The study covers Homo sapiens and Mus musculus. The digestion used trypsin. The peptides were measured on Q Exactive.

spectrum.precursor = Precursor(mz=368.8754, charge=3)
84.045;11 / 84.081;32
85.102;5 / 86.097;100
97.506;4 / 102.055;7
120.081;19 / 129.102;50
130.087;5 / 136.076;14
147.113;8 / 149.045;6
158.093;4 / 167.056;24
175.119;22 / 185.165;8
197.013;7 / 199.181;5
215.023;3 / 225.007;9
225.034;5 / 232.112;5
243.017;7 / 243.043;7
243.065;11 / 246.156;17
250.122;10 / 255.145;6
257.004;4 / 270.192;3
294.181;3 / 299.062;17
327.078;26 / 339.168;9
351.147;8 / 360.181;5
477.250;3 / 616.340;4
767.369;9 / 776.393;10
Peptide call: ISKDLANICK (0.80)
Precursor neutral mass: 1103.604 Da
Ion assignments:
- 147.113: y1 +K
- 250.122: y2 +C
- 477.250: y4 +NI
- 776.393: y7 +DLA
- 129.102: y1-H2O
- 130.087: y1-NH3
- 232.112: y2-H2O
- 84.081: imm K-NH3
- 86.097: imm L/I